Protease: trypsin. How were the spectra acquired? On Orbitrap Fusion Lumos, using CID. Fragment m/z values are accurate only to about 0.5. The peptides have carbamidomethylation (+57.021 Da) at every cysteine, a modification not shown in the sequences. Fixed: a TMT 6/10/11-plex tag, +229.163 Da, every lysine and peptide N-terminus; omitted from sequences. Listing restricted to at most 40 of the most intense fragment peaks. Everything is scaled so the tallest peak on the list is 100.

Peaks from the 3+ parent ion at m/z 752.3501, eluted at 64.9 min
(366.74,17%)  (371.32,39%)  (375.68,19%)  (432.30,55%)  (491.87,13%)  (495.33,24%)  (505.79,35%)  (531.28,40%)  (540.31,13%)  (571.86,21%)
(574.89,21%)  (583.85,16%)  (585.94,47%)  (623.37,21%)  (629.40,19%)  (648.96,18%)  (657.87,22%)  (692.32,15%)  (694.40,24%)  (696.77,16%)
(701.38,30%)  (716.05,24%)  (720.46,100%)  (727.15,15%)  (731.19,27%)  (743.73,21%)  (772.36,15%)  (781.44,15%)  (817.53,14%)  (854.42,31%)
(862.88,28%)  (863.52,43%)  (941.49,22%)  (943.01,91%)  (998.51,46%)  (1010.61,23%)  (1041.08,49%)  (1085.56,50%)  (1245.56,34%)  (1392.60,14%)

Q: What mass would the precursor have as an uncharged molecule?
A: 2254.028 Da = 3 × (m/z − 1.00728).

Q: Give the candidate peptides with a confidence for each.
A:
* HQPSALFCSGSCYCPVR | near certain

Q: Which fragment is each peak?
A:
371.32  y(3)
531.28  y(4)
694.40  y(5)
854.42  y(6)
941.49  y(7)
998.51  y(8)
1085.56  y(9)
1245.56  y(10)
623.37  y(10)(2+)
1392.60  y(11)
696.77  y(11)(2+)
495.33  b(2)
375.68  b(5)(2+)
863.52  b(6)
432.30  b(6)(2+)
1010.61  b(7)
505.79  b(7)(2+)
585.94  b(8)(2+)
629.40  b(9)(2+)
657.87  b(10)(2+)
701.38  b(11)(2+)
781.44  b(12)(2+)
862.88  b(13)(2+)
943.01  b(14)(2+)
1041.08  b(16)(2+)
648.96  b(10)-H2O(2+)
692.32  b(11)-H2O(2+)
772.36  b(12)-H2O(2+)

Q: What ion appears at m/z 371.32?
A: What appears at m/z 371.32 is y(3), namely the last 3 residues (PVR), charge 1+.

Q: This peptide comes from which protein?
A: 2-phosphoxylose phosphatase 1 (PXYLP1, Q8TE99), residues 234 to 250.